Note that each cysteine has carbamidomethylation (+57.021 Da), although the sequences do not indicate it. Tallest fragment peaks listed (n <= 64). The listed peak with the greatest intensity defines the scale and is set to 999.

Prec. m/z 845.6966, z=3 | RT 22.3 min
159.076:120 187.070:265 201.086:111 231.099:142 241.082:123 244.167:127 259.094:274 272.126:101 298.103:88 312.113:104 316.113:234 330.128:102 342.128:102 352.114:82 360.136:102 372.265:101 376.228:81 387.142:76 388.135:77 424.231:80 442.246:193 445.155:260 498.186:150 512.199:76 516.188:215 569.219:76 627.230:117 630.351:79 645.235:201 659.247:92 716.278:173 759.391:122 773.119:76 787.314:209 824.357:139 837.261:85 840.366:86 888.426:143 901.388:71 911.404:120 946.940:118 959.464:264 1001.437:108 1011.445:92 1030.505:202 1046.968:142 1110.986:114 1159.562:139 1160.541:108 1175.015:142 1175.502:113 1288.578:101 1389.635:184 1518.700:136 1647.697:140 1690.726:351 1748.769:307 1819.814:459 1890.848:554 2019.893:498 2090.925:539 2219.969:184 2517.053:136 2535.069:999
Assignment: GEEEAEAATEETEEAAEEEEKPK (99%)
PTMs: none; Formula: C102H159N25O50; Calculated monoisotopic mass: 2534.0668 Da; Backbone bonds with an ion: 19 of 22; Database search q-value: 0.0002
Ion assignments: 159.08 a2; 187.07 b2; 201.09 int(EA); 231.10 int(TE); 241.08 int(EE-H2O); 244.17 y2; 259.09 int(EE); 272.13 int(AEA); 298.10 b3-H2O; 316.11 b3; 330.13 int(EEA); 372.27 y3; 388.14 int(EEE); 445.16 b4; 498.19 b5-H2O; 516.19 b5; 627.23 b6-H2O; 630.35 y5; 645.24 b6; 716.28 b7; 759.39 y6; 787.31 b8; 824.36 y14++; 888.43 y7; 901.39 y16-H2O++; 959.46 y8; 1001.44 y18-H2O++; 1030.51 y9; 1159.56 y10; 1175.02 y21++; 1288.58 y11; 1389.64 y12; 1518.70 y13; 1647.70 y14; 1748.77 y15; 1819.81 y16; 1890.85 y17; 2019.89 y18; 2090.93 y19; 2219.97 y20; 2535.07 parent

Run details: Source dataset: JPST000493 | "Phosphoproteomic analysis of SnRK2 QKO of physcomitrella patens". Sample conditions: organism: Physcomitrella patens. Proteolytic enzyme: trypsin. For these measurements the instrument was TripleTOF 5600.